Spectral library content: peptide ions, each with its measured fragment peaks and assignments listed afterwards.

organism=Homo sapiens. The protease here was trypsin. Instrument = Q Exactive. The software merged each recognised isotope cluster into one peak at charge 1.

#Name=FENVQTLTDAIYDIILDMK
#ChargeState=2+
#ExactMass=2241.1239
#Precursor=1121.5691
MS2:
141.224 [8]; 186.123 [10]; 197.293 [7];
247.070 [8]; 248.779 [8]; 249.120 [7] [a2];
277.117 [22] [b2]; 278.153 [9] [y2]; 391.160 [60] [b3];
393.182 [11] [y3]; 412.482 [9]; 420.764 [9];
462.234 [39] [a4]; 490.229 [20] [b4]; 506.264 [36] [y4];
561.549 [10]; 586.791 [10]; 619.347 [14] [y5];
643.698 [11]; 847.447 [18] [y7]; 1010.513 [52] [y8];
1123.608 [16] [y9]; 1124.588 [12]; 1263.850 [12];
1309.658 [35] [y11]; 1410.715 [100] [y12]; 1523.783 [21] [y13];
1624.841 [69] [y14]; 1735.833 [13]; 1736.912 [14];
1752.891 [40] [y15]
END
Posterior probability: 99%

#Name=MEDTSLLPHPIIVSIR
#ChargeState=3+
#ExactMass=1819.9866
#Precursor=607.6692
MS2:
143.117 [2]; 144.081 [13]; 147.113 [2];
157.133 [2]; 159.076 [3]; 159.090 [3];
166.061 [3]; 170.060 [3]; 171.092 [2];
171.113 [2]; 173.127 [3] [SL-CO internal]; 175.118 [9] [y1];
183.076 [4]; 183.113 [2] [SL-H2O internal]; 183.149 [2] [LP-CO internal];
185.163 [3] [IV-CO internal]; 188.073 [10]; 199.180 [4] [LL-CO internal];
200.102 [13]; 200.139 [2]; 201.123 [15] [SL internal];
207.123 [3] [PH-CO internal]; 211.143 [3] [LP internal]; 213.160 [2] [IV internal];
225.042 [3]; 227.174 [2] [LL internal]; 228.133 [2];
229.119 [3]; 233.095 [21] [a2]; 235.119 [16] [PH internal];
239.094 [3]; 245.077 [2] [ED internal]; 261.090 [14] [b2];
262.151 [3]; 284.159 [3] [TSL-H2O internal]; 286.102 [4] [DTS-H2O internal];
299.062 [2]; 301.187 [13]; 302.169 [3] [TSL internal];
304.113 [3] [DTS internal]; 306.482 [2]; 328.539 [2];
341.217 [2]; 348.201 [2] [LPH internal]; 375.235 [8] [y3];
376.117 [4] [b3]; 393.192 [2]; 398.168 [2];
399.187 [11]; 399.266 [3] [y7++]; 403.115 [2];
407.922 [2]; 411.227 [2]; 458.791 [2] [y8-H2O++];
460.241 [2]; 467.796 [10] [y8++]; 470.202 [2];
488.322 [4]; 526.227 [3]; 528.232 [2];
537.318 [4]; 544.231 [5]; 572.866 [3] [y10++];
574.278 [8]; 587.395 [3]; 616.380 [12];
638.278 [20]; 648.374 [3]; 657.322 [15];
675.365 [2]; 723.443 [2] [y13++]; 724.448 [4];
728.393 [2]; 738.380 [3]; 744.400 [3];
751.367 [3]; 756.387 [9]; 764.380 [2];
788.445 [7]; 797.526 [64] [y7]; 798.680 [2];
799.514 [4]; 808.378 [11]; 836.486 [3];
872.440 [9]; 935.586 [4]; 936.435 [20];
985.525 [3]; 988.554 [3]; 1018.555 [3];
1031.635 [100] [y9]; 1049.516 [8]; 1056.532 [4];
1102.560 [3]; 1144.720 [3] [y10]; 1344.836 [12] [y12];
1439.804 [3]; 1560.911 [24] [y14]; 1689.952 [30] [y15];
1746.716 [2]
END
Posterior probability: 98%